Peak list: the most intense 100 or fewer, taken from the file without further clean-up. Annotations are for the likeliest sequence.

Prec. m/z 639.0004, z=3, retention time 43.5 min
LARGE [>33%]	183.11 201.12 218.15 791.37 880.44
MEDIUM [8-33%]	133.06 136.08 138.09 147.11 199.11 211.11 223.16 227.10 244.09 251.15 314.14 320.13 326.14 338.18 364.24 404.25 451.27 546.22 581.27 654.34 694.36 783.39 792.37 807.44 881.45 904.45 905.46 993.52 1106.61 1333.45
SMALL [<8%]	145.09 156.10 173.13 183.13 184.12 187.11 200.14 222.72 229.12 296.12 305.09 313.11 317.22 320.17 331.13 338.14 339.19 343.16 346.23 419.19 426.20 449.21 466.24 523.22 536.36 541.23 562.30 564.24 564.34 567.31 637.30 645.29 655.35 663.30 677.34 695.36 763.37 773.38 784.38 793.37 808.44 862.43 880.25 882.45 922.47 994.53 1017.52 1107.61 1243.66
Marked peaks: 147.11 (y(1)); 218.15 (y(2)); 317.22 (y(3)); 404.25 (y(4)); 567.31 (y(5)); 654.34 (y(6)); 783.39 (y(7)); 880.44 (y(8)); 993.52 (y(9)); 1106.61 (y(10)); 1243.66 (y(11)); 229.12 (b(2)); 922.47 (b(8)); 200.14 (y(2)-H2O); 862.43 (y(8)-H2O); 211.11 (b(2)-H2O); 326.14 (b(3)-H2O); 541.23 (b(5)-H2O); 791.37 (b(7)-H2O); 904.45 (b(8)-H2O); 1017.52 (b(9)-H2O); 201.12 (a(2)); 187.11 (int(SV)); 199.11 (int(PE-CO)); 223.16 (int(IH-CO)); 227.10 (int(PE)); 244.09 (int(DQ)); 251.15 (int(IH)); 296.12 (int(PES-H2O)); 313.11 (int(DQS-H2O)); 314.14 (int(PES)); 320.13 (int(SYS-H2O)); 320.17 (int(SIH-H2O)); 331.13 (int(DQS)); 338.14 (int(SYS)); 338.18 (int(SIH)); 343.16 (int(VDQ)); 364.24 (int(IHL)); 451.27 (int(SIHL)); 466.24 (int(QSIH)); 663.30 (int(PESYSV)); 136.08 (imm(Y)); 339.19 (int(SIH)+i); 655.35 (y(6)+i); 792.37 (b(7)-H2O+i); 793.37 (b(7)-H2O+2i); 881.45 (y(8)+i); 882.45 (y(8)+2i); 905.46 (b(8)-H2O+i); 994.53 (y(9)+i); 1107.61 (y(10)+i)
Candidate: EVDQSIHLLPESYSVAK
Confidence: firm
PTMs: none | Elemental formula: C85H135N21O29 | Calculated mass: 1913.9735 Da | Matched intensity: 73% | Source protein: Presequence protease, mitochondrial (SMACR_03974, A0A8S9A2H5) | Neutral mass: 1913.979 Da | Residues the ladder does not order: E1-V2, D3-I6

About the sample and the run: Sample organism: Sordaria macrospora. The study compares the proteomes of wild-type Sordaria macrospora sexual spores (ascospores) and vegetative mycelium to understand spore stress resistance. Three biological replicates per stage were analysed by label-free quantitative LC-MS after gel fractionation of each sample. Sample details: genotype: wild type; medium: SWG medium. Enzyme used for proteolysis: trypsin. Measured on Q Exactive HF (HCD).